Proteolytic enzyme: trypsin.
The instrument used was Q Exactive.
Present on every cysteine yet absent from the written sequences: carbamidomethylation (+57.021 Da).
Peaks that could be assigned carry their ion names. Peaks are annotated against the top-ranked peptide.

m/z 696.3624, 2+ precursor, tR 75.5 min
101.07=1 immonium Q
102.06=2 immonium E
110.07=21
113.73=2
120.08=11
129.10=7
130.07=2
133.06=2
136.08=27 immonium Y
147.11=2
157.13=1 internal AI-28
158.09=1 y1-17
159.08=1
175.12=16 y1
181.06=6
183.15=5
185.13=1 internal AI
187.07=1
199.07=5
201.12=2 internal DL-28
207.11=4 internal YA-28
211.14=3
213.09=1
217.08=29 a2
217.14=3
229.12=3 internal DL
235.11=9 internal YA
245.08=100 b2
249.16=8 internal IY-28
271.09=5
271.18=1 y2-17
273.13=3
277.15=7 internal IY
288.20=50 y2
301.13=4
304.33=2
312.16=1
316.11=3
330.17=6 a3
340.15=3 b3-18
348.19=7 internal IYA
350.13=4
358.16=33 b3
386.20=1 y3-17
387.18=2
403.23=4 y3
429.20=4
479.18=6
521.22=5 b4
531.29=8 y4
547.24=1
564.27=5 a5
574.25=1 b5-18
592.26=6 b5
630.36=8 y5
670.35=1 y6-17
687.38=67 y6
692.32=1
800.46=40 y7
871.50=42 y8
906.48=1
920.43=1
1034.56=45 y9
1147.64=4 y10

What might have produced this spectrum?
{"DEIYAIGVQDLR": "firm, 99%"}

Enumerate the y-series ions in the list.
y1, y2, y3, y4, y5, y6, y7, y8, y9 and y10.

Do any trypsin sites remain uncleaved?
Missed cleavages: none.